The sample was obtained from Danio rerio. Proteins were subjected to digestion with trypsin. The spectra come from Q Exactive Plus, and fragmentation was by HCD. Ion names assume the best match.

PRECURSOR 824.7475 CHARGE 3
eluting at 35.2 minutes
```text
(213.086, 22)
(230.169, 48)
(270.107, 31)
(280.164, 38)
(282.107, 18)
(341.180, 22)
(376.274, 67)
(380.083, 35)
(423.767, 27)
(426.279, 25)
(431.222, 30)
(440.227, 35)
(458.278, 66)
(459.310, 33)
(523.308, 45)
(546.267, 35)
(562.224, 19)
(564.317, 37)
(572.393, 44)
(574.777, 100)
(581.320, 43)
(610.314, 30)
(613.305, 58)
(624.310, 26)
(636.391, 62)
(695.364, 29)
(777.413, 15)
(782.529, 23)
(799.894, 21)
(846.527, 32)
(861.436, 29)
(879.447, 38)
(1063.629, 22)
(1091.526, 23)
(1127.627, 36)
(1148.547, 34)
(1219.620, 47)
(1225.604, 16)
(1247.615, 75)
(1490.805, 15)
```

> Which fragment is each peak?
| m/z | ion |
|---|---|
| 574.777 | b_10 2+ |
| 1247.615 | b_11 |
| 376.274 | y_1 |
| 458.278 | y_6-H3PO4 2+ |
| 636.391 | y_3 |
| 613.305 | y_8 2+ |
| 230.169 | intact tag |
| 1219.620 | a_11 |
| 523.308 | y_2 |
| 572.393 | y_3-CH4SO |
| 581.320 | b_3 |
| 879.447 | b_7 |
| 564.317 | y_8-H3PO4 2+ |
| 1127.627 | y_8-H3PO4 |
| 546.267 | b_9 2+ |
| 380.083 | internal PDS[Phospho] |
| 440.227 | b_7 2+ |
| 1148.547 | b_10 |
| 459.310 | y_2-CH4SO |
| 846.527 | y_5 |
| 270.107 | internal PDG |
| 431.222 | b_7-H2O 2+ |
| 695.364 | b_5 |
| 861.436 | b_7-H2O |
| 423.767 | y_5 2+ |
| 624.310 | b_11 2+ |
| 782.529 | y_5-CH4SO |
| 1091.526 | b_9 |
| 213.086 | internal PD |
| 1225.604 | y_8 |

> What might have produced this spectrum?
[TMT6plex]-VHDGGPSPDGVPDS[Phospho]PILM[Oxidation]K[TMT6plex] - very high

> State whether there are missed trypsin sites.
No missed cleavages.

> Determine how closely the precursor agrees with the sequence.
The calculated m/z comes out at 824.7464, for an error of +1.4 ppm.

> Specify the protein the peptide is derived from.
Stromal interaction molecule 1a isoform X1 (stim1a, A0A8M2BKP3), residues 696 to 714.